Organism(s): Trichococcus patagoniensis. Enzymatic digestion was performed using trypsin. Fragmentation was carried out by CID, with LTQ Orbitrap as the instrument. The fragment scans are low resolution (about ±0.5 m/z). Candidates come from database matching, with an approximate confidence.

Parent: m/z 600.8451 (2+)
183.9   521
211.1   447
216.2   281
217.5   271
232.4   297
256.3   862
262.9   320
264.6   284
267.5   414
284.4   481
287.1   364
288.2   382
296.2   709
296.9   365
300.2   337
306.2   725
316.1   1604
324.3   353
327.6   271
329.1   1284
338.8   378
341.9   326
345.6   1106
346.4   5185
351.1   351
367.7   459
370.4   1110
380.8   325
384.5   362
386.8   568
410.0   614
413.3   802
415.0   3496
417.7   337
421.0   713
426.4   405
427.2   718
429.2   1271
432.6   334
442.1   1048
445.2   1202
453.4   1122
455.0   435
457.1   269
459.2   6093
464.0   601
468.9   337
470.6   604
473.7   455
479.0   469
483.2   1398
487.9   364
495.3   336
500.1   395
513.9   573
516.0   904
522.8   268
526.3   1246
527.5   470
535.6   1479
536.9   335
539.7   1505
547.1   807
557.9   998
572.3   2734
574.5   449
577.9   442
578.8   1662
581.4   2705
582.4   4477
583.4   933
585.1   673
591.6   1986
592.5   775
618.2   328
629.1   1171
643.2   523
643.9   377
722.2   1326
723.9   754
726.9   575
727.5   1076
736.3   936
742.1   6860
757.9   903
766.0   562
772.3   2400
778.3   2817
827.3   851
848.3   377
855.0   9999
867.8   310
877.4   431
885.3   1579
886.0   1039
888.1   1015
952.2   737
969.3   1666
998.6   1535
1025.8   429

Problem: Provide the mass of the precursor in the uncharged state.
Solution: Subtract 1.00728 from the m/z and multiply the result by 2: 1199.676 Da.

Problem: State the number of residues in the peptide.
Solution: 11 residues long.

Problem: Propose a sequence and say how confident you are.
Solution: MAILEAILNGR (0.99)

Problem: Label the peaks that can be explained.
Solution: [(742.1, "b(7)"), (459.2, "y(4)"), (346.4, "y(3)"), (572.3, "y(5)"), (772.3, "y(7)"), (591.6, "parent-H2O++"), (316.1, "b(3)"), (885.3, "y(8)"), (998.6, "y(9)"), (329.1, "y(3)-NH3"), (429.2, "b(4)"), (629.1, "b(6)"), (442.1, "y(4)-NH3"), (288.2, "a(3)")]

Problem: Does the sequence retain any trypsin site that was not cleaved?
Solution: There are none.

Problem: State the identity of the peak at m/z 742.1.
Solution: The peak at m/z 742.1 comes from b(7), that is, the first 7 residues (MAILEAI), charge 1+.